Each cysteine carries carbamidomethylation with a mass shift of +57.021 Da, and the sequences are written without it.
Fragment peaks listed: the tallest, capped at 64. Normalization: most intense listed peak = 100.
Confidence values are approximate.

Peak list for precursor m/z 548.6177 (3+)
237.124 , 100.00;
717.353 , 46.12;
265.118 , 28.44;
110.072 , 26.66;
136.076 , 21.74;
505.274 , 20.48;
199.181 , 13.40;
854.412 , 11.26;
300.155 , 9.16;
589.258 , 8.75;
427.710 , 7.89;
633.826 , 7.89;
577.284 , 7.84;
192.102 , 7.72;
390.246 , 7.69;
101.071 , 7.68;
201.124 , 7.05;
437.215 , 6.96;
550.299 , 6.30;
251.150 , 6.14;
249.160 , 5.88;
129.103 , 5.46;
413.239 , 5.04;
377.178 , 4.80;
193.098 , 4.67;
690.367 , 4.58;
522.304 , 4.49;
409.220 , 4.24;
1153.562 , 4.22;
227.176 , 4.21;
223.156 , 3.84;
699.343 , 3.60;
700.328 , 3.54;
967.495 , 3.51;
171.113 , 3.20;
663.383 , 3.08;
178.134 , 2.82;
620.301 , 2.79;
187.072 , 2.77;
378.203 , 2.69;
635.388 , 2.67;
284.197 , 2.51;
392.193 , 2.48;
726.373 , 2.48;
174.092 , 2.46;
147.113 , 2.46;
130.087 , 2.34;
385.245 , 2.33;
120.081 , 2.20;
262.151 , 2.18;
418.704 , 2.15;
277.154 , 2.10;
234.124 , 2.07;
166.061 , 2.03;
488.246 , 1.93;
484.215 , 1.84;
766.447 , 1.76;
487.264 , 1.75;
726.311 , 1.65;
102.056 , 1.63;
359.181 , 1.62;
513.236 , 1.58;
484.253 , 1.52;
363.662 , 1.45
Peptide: TYIIGELHPDDRSK 0.99
Mods: none | Elemental formula: C72H114N20O24 | Calculated mass: 1642.8315 Da | Mass error: -0.1 ppm | Explained intensity: 82% | Bond coverage: 10 of 13 | Protein match: Cytochrome b5 (Cyb5a, P56395) | Protein positions: 78-91 | Protein's organism: Mus musculus | Neutral mass: 1642.831 Da
Explained peaks:
- 237.124: a2
- 717.353: y6
- 265.118: b2
- 110.072: immonium H
- 136.076: immonium Y
- 505.274: y4
- 199.181: II-CO internal
- 854.412: y7
- 300.155: IGE internal
- 427.710: y7++
- 633.826: y11++
- 577.284: y10++
- 390.246: y3
- 437.215: GELH internal
- 251.150: LH internal
- 249.160: YI-CO internal
- 129.103: y1-H2O
- 413.239: IIGE internal
- 690.367: y12++
- 1153.562: y10
- 227.176: II internal
- 223.156: LH-CO internal
- 699.343: y6-H2O
- 700.328: y6-NH3
- 967.495: y8
- 171.113: IG internal
- 620.301: y5
- 187.072: GE internal
- 378.203: b3
- 284.197: IIG internal
- 147.113: y1
- 130.087: y1-NH3
- 418.704: y7-H2O++
- 277.154: YI internal
- 488.246: y4-NH3
- 484.215: PDDR internal
- 487.264: y4-H2O
- 102.056: immonium E
- 359.181: y6++
- 484.253: y8++

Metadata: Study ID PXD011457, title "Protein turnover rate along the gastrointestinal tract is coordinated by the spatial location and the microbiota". Sampled organism(s): Mus musculus. Recorded for this sample: fraction: SAX fraction pH 3. Proteins were proteolysed with trypsin. The data were collected using HCD fragmentation.